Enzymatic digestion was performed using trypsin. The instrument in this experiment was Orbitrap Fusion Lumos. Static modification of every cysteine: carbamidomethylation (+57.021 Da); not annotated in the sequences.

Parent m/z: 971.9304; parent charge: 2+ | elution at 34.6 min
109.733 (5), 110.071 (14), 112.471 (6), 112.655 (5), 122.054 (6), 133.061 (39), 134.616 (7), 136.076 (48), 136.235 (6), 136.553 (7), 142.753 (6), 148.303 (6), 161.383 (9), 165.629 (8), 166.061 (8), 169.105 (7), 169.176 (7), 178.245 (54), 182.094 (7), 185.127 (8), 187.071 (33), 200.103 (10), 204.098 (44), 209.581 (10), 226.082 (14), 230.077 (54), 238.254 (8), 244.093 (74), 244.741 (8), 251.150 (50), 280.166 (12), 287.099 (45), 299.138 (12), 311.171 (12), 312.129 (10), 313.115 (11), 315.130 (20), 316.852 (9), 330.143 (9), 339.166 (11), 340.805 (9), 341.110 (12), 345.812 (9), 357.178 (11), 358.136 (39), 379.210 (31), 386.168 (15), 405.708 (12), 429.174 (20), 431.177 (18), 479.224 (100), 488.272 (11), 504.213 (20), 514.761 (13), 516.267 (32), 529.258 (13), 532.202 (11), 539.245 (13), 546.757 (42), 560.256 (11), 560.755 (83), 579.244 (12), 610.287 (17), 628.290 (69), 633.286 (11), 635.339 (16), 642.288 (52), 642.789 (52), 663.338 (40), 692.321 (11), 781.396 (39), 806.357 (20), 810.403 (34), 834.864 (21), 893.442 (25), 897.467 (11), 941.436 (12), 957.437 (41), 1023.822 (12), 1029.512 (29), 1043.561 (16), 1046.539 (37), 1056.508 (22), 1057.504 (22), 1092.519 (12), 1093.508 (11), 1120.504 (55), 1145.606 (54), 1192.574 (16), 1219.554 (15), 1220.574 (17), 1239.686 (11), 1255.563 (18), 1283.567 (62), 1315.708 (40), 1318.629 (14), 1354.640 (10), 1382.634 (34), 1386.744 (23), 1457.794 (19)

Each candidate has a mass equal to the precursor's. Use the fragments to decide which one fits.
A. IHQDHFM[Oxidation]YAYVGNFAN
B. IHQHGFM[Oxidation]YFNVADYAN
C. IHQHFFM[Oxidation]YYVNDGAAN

Best fit: C
Tally of matched b and y ions: 4 for A, 5 for B and 15 for C.

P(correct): 99%
Assigned peaks: {"110.071": "imm. H", "133.061": "y1", "136.076": "imm. Y", "187.071": "y2-NH3", "200.103": "internal GAA", "204.098": "y2", "244.093": "internal DGA", "251.150": "b2", "287.099": "internal NDG", "315.130": "y4-NH3", "358.136": "internal NDGA", "379.210": "b3", "386.168": "internal VNDG", "429.174": "y5-H2O", "488.272": "a4", "516.267": "b4", "560.755": "b8 2+", "633.286": "b9-H2O 2+", "635.339": "a5", "642.288": "b9 2+", "642.789": "b9 2+ 13C", "663.338": "b5", "806.357": "b12 2+", "810.403": "b6", "834.864": "b13 2+", "893.442": "b7-CH4SO", "957.437": "b7", "1056.508": "b8-CH4SO", "1057.504": "b8-CH4SO 13C", "1120.504": "b8", "1283.567": "b9", "1318.629": "b10-CH4SO", "1354.640": "a10", "1382.634": "b10"}